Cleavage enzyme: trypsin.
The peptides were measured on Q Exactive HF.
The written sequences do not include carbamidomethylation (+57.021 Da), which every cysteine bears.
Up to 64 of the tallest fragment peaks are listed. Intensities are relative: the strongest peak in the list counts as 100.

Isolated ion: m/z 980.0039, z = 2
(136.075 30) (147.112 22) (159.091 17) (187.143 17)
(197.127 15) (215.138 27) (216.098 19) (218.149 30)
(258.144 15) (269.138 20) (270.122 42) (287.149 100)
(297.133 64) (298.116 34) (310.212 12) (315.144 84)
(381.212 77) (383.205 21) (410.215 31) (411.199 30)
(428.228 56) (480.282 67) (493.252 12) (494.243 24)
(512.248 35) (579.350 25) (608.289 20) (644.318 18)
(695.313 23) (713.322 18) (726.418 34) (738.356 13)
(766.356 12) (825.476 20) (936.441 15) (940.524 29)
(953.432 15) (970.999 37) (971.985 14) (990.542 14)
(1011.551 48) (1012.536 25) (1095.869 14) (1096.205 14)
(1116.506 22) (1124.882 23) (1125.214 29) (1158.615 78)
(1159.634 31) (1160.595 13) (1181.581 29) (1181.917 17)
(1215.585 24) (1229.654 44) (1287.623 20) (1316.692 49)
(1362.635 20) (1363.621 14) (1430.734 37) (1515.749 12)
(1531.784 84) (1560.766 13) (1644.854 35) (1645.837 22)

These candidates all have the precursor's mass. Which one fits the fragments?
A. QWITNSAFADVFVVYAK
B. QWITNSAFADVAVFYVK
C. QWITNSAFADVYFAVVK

Option A: QWITNSAFADVFVVYAK. The counts of b and y ions that match are 17 for A, 13 for B and 13 for C.

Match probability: 99%
Fragment annotation: y1 (147.112) | y2 (218.149) | y3 (381.212) | y4 (480.282) | y5 (579.350) | y6 (726.418) | y7 (825.476) | y8 (940.524) | y9 (1011.551) | y10 (1158.615) | y11 (1229.654) | y12 (1316.692) | y13 (1430.734) | y14 (1531.784) | y15 (1644.854) | b2 (315.144) | b3 (428.228) | b2-H2O (297.133) | b2-NH3 (298.116) | b3-H2O (410.215) | b3-NH3 (411.199) | b4-NH3 (512.248) | b6-NH3 (713.322) | b10-H2O (1116.506) | b11-H2O (1215.585) | b12-H2O (1362.635) | b12-NH3 (1363.621) | b14-H2O (1560.766) | a2 (287.149) | precursor-H2O^2 (970.999) | internal IT-CO (187.143) | internal IT-H2O (197.127) | internal IT (215.138) | internal TN (216.098) | imm. Y (136.075) | imm. W (159.091)